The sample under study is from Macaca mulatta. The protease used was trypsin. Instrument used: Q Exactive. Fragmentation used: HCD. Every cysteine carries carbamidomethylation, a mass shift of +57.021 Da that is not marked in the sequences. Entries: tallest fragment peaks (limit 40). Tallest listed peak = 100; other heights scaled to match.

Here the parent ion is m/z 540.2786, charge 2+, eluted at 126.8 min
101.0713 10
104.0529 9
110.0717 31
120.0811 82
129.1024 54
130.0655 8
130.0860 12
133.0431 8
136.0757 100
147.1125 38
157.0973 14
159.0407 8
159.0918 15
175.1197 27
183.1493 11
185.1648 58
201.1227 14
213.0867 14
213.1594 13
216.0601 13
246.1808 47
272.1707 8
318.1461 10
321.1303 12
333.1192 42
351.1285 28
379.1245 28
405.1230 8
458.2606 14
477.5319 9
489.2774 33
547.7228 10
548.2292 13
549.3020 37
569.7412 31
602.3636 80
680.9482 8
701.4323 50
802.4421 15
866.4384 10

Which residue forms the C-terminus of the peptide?
That is arginine (R).

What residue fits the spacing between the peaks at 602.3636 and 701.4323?
The separation is 99.0687, consistent with valine (V) at residue mass 99.0684.

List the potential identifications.
[Carbamyl]-DGYVLSLNR
ID confidence: highly likely, 85%

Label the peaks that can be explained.
y1: 175.1197
y4: 489.2774
y5: 602.3636
y6: 701.4323
b1: 159.0407
b2: 216.0601
b3: 379.1245
a3: 351.1285
immonium Y: 136.0757

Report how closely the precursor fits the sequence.
The theoretical m/z is 540.2776, which gives an error of +1.8 ppm.